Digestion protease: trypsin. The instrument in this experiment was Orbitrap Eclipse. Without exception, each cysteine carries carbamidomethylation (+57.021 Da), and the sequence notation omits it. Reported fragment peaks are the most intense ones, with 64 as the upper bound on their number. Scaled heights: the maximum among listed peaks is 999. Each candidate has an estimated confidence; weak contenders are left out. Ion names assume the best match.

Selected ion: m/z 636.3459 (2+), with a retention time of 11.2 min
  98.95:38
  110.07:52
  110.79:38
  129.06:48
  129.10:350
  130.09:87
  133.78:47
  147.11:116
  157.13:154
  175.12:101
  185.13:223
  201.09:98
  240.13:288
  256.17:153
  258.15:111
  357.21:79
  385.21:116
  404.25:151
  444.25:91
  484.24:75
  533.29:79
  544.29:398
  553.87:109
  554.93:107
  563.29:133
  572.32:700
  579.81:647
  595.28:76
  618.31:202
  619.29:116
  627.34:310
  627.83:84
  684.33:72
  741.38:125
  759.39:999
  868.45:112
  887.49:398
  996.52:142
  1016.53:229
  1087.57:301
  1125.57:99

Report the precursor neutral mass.
1270.677 Da, i.e. (m/z − 1.00728) × 2.

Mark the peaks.
y1 at 147.11; y3 at 404.25; y4 at 533.29; y6 at 759.39; y7 at 887.49; y7 2+ at 444.25; y8 at 1016.53; y9 at 1087.57; y9 2+ at 544.29; y10 2+ at 579.81; b2 at 185.13; b3 at 256.17; b4 at 385.21; b8 at 868.45; b9 at 996.52; b10 at 1125.57; b10 2+ at 563.29; y1-H2O at 129.10; y1-NH3 at 130.09; y2-H2O at 258.15; y6-H2O at 741.38; a2 at 157.13; a4 at 357.21; prec-H2O 2+ at 627.34; prec-NH3 2+ at 627.83; internal AE at 201.09; internal EKPE at 484.24

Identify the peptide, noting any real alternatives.
LAAEKPEEKEK
Match probability: 0.99